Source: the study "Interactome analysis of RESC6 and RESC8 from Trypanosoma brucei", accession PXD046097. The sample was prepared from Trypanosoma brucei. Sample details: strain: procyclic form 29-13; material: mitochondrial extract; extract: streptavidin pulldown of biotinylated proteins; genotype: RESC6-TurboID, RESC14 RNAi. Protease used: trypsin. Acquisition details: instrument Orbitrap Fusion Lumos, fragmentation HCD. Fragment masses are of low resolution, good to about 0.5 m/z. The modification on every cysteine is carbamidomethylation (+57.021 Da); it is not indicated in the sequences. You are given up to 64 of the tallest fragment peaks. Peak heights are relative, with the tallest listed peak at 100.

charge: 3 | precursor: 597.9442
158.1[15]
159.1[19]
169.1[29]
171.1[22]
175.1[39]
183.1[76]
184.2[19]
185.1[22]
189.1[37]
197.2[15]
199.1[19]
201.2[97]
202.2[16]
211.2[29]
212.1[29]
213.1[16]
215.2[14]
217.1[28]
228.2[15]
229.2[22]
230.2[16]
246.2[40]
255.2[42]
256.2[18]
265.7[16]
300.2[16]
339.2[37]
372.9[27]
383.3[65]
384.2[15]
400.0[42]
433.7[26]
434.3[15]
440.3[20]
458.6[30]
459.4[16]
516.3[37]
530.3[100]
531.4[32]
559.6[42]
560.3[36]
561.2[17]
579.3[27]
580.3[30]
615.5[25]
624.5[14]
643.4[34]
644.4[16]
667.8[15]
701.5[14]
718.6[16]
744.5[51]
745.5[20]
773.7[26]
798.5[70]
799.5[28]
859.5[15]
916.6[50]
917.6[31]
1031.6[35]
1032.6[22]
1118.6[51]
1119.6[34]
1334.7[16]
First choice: EVQTSESDGDTLFHAR
Estimated probability: 0.99
Formula: C74H114N22O30
Theoretical neutral mass: 1790.8071 Da
Mass error: +2.0 ppm
Intensity explained: 59%
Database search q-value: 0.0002
From protein: REH2 DRSM domain-containing protein (Tb03.26J7.370, Q580M1)
Position in protein: 181-196
Organism: Trypanosoma brucei
Observed mass: 1790.811 Da
Stretches of unproven order: E1-V2
Interpreted peaks: 158.1: y1-NH3+, 175.1: y1+, 201.2: a2+, 211.2: b2-H2O+, 228.2: y2-H2O+, 229.2: b2+, 246.2: y2+, 265.7: y4++, 339.2: b3-H2O+, 372.9: y6++, 383.3: y3+, 384.2: y3+ isotope, 440.3: b4-H2O+, 458.6: y8++ or b9-H2O++, 516.3: y9++, 530.3: y4+, 531.4: y4+ isotope, 559.6: y10++, 615.5: y11-H2O++, 624.5: y11++, 643.4: y5+, 644.4: y5+ isotope, 667.8: y12++, 718.6: y13++, 744.5: y6+, 745.5: y6+ isotope, 859.5: y7+, 916.6: y8+, 917.6: y8+ isotope, 1031.6: y9+, 1032.6: y9+ isotope, 1118.6: y10+, 1119.6: y10+ isotope, 1334.7: y12+